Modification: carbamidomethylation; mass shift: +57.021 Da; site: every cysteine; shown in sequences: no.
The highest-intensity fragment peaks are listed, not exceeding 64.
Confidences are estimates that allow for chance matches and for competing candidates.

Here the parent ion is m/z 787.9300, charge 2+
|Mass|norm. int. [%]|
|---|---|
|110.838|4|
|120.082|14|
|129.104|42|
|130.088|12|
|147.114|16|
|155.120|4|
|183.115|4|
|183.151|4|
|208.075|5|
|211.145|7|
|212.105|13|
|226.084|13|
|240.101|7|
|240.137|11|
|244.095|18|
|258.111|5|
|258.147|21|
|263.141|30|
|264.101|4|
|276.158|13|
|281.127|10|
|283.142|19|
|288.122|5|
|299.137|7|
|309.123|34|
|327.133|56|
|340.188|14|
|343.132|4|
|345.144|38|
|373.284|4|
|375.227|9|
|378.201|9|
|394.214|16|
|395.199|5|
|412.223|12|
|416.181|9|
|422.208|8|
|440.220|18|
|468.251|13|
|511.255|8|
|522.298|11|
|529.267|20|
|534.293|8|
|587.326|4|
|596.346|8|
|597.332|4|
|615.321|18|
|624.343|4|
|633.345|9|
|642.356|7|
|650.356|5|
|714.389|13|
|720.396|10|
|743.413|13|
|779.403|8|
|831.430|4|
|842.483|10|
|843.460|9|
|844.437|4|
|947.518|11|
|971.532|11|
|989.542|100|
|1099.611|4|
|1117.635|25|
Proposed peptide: ENTIKPLEQFVEK
Certainty: very high
Also possible: none found
PTMs: none
Elemental formula: C71H115N17O23
Precursor mass error: +6.5 ppm
Protein: T-box transcription factor TBX20 (TBX20, Q9UMR3)
Protein positions: 36-48
Order taken from the database: E1-N2, P6-L7
Fragment matches: 147.114 (y1); 276.158 (y2); 375.227 (y3); 522.298 (y4); 650.356 (y5); 779.403 (y6); 989.542 (y8); 1117.635 (y9); 244.095 (b2); 345.144 (b3); 129.104 (y1-H2O); 130.088 (y1-NH3); 258.147 (y2-H2O); 971.532 (y8-H2O); 226.084 (b2-H2O); 327.133 (b3-H2O); 440.220 (b4-H2O); 183.151 (PL-CO internal); 211.145 (PL internal); 240.101 (EQ-H2O internal); 258.111 (EQ internal); 340.188 (PLE internal); 468.251 (PLEQ internal); 615.321 (PLEQF internal); 714.389 (PLEQFV internal); 120.082 (immonium F)

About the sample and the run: The material is from Homo sapiens. How were the ions fragmented? By HCD.